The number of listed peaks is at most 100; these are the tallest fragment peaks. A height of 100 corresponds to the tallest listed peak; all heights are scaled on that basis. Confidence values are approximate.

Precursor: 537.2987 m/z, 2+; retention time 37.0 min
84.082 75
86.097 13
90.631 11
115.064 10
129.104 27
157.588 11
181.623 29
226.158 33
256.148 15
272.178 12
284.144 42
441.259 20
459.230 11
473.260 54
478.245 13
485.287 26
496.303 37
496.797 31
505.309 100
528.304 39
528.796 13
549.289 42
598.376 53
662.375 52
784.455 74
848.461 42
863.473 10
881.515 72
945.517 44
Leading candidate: KPWIAVGM(ox)R
Estimated probability: 0.99
PTMs: oxidation on M8; Formula: C49H80N14O11S; Calculated mass: 1072.5852 Da; Precursor mass error: -2.2 ppm; Matched intensity: 74%; Bond coverage: 4 of 8; Protein match: Delta(24)-sterol reductase (DIM, Q39085); Stretches of unproven order: A5-R9
Peak labels: 549.289 (y5) | 662.375 (y6) | 848.461 (y7) | 945.517 (y8) | 473.260 (y8 2+) | 226.158 (b2) | 485.287 (y5-CH4SO) | 598.376 (y6-CH4SO) | 784.455 (y7-CH4SO) | 881.515 (y8-CH4SO) | 441.259 (y8-CH4SO 2+) | 505.309 (parent-CH4SO 2+) | 528.304 (parent-H2O 2+) | 528.796 (parent-NH3 2+) | 84.082 (imm. K-NH3) | 86.097 (imm. L/I)

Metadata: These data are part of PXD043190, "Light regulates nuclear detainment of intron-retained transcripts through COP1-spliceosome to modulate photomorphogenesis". The sample under study is from Arabidopsis thaliana. Conditions of this sample: genotype: DCS2 overexpression (YFP tag); treatment: immunoprecipitation bait DCS2 (YFP tag). Digestion of the proteins employed trypsin. The measurements used Orbitrap Fusion as the mass spectrometer and HCD for fragmentation.